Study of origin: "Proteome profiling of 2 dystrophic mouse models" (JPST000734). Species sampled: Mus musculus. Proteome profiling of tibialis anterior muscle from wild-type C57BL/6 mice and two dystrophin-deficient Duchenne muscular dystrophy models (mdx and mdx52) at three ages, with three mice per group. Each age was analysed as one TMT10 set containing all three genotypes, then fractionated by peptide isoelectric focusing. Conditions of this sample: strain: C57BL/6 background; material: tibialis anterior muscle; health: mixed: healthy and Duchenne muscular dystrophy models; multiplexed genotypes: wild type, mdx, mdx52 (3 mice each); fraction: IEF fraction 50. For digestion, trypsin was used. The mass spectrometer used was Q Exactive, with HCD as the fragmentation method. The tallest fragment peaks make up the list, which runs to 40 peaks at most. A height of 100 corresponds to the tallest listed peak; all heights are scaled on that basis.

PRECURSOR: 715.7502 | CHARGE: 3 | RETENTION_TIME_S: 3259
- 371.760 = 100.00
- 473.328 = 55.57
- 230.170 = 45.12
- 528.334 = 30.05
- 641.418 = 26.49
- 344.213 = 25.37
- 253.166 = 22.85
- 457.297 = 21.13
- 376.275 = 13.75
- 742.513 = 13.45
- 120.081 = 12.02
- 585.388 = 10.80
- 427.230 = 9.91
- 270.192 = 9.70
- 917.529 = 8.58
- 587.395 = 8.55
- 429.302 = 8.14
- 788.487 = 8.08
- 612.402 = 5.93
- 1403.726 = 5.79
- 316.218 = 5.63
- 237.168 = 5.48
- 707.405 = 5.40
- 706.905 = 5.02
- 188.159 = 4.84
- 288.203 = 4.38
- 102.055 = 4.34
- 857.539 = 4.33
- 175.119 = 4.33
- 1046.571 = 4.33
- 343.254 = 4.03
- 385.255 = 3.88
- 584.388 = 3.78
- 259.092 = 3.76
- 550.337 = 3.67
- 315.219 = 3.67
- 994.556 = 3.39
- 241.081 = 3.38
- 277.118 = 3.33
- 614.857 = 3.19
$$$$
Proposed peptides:
  [+229.1629]-NLALFEEELDIRPK[+229.1629] [99%]
Mods: a TMT 6/10/11-plex tag on the N-terminus and a TMT 6/10/11-plex tag on K14
Precursor error: +1.9 ppm
Bond coverage: 12 of 13
Observed mass: 2144.229 Da
Stretches of unproven order: E8-L9
Fragment annotation:
376.28: y1+
473.33: y2+
237.17: y2++
315.22: y3++
742.51: y4+
371.76: y4++
857.54: y5+
550.34: y7++
614.86: y8++
344.21: b1+
457.30: b2+
528.33: b3+
641.42: b4+
788.49: b5+
917.53: b6+
1046.57: b7+
1403.73: b10+
612.40: y3-NH3+
316.22: a1+
429.30: a2+
241.08: int(EE-H2O)
259.09: int(EE)
270.19: int(IR)
277.12: int(FE)
102.06: immonium E
120.08: immonium F
230.17: tag ion